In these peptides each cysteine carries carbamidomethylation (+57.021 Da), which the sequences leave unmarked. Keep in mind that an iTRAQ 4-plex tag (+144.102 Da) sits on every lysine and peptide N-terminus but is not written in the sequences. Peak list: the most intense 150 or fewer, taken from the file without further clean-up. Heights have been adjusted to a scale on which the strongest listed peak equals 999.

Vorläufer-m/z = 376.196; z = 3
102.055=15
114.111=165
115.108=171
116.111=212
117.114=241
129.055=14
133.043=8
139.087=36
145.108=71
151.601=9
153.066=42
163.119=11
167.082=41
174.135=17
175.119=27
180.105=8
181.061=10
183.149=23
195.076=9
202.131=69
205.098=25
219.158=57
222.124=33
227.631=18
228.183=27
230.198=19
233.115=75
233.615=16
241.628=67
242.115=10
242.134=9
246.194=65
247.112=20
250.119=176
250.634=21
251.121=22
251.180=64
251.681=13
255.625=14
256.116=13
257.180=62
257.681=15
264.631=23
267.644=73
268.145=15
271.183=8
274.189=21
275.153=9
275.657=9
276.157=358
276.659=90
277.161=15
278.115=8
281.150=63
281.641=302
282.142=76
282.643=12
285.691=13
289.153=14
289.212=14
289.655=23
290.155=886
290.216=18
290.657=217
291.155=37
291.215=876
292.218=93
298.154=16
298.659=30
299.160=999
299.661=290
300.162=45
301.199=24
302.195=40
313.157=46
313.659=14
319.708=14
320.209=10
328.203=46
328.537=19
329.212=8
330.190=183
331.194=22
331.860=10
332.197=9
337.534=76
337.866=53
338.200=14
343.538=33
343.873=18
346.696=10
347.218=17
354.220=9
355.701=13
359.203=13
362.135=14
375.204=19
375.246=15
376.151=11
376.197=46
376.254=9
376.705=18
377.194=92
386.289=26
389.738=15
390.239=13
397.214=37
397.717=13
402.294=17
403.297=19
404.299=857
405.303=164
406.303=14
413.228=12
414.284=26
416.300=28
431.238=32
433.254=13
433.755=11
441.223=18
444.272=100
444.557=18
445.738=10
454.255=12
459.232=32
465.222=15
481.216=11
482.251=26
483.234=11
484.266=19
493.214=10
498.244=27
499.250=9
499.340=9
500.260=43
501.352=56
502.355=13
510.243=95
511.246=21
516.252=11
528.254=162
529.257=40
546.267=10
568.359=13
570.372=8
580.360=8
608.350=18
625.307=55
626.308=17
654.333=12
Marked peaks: 291.215 y1+ +K | 404.299 y2+ +L | 501.352 y3+ +P | 251.180 y3++ | 202.131 b1+ +G | 330.190 b2+ +Q | 459.232 b3+ +E | 274.189 y1-NH3+ | 386.289 y2-H2O+ | 570.372 y4-H3PO4+ | 285.691 y4-H3PO4++ | 441.223 b3-H2O+ | 528.254 b4-H3PO4+ | 625.307 b5-H3PO4+ | 174.135 a1+ | 302.195 a2+ | 431.238 a3+ | 343.538 prec-H3PO4+++ | 376.197 prec+++ | 102.055 imm(E) | 145.108 whole tag | 114.111 reporter ion | 115.108 reporter ion | 116.111 reporter ion | 117.114 reporter ion | 251.681 y3++ isotope | 292.218 y1+ isotope | 331.194 b2+ isotope | 332.197 b2+ 2nd isotope | 343.873 prec-H3PO4+++ isotope | 405.303 y2+ isotope | 406.303 y2+ 2nd isotope | 502.355 y3+ isotope | 529.257 b4-H3PO4+ isotope | 626.308 b5-H3PO4+ isotope
Top candidate: GQES[Phospho]PLK - almost certain, 99%
Mods: phosphorylation on S4; Elemental formula: C40[13C]6H80N11[15N]2O17P; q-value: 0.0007; Protein match: Phosphatidylinositide phosphatase SAC2 (INPP5F, Q9Y2H2); Position in protein: 932-938; Species: Homo sapiens

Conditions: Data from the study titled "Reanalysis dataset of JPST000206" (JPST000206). Sample: Homo sapiens. Recorded for this sample: strain: HCT116; material: cells; extract: IMAC phosphopeptide enrichment; itraq mix: metastatic clone (116, 117) and non-metastatic parent clone (114, 115). Digestion was done with trypsin. Acquisition instrument: LTQ Orbitrap Velos.